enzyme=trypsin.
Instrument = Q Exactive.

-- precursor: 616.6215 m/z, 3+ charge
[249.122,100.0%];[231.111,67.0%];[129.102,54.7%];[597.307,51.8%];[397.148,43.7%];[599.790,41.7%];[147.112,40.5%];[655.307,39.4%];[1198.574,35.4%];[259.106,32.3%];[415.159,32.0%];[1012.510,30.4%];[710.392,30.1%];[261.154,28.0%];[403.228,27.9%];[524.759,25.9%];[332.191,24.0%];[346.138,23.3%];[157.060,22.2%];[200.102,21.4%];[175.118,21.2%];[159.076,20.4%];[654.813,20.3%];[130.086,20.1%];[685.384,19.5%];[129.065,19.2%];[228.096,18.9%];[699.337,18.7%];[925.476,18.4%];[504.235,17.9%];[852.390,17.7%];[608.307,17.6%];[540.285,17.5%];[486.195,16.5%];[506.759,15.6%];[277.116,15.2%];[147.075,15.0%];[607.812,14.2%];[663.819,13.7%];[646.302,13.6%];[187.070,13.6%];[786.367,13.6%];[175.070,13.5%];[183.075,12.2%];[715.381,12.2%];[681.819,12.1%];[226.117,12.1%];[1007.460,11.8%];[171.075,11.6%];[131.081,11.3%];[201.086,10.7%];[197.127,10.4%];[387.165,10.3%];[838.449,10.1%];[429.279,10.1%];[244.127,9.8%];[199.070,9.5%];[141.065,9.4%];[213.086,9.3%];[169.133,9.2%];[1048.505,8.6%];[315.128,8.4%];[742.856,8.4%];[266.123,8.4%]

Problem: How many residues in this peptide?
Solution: Residues: 18.

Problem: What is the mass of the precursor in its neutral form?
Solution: 1846.843 Da, i.e. (m/z − 1.00728) × 3.

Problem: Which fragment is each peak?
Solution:
147.112: y1 +K
261.154: y2 +N
131.081: y2++
332.191: y3 +A
403.228: y4 +A
540.285: y5 +H
597.307: y6 +G
710.392: y7 +L
838.449: y8 +Q
925.476: y9 +S
1012.510: y10 +S
506.759: y10++
1198.574: y12 +GE
599.790: y12++
663.819: y13++ +Q
699.337: y14++ +A
742.856: y15++ +S
786.367: y16++ +S
277.116: b2 +EF
129.102: y1-H2O
130.086: y1-NH3
244.127: y2-NH3
654.813: y13-H2O++
655.307: y13-NH3++
259.106: b2-H2O
346.138: b3-H2O
249.122: a2
141.065: internal SA-H2O
147.075: internal SS-CO
157.060: internal SS-H2O
159.076: internal SA
175.070: internal SS
187.070: internal GE
200.102: internal AQ
266.123: internal GHA
315.128: internal QGE

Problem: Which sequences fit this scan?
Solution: EFSSAQGESSQLGHAANK
Estimated probability: 0.99

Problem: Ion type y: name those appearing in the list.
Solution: y1, y2, y3, y4, y5, y6, y7, y8, y9, y10, y12, y13, y14, y15 and y16.

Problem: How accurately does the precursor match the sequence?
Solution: Against the calculated m/z of 616.6221, the error is -1.0 ppm.

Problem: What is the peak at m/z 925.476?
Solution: Peak m/z 925.476 -> y9: the last 9 residues (SQLGHAANK), charge 1+.

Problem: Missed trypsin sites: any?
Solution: It has none.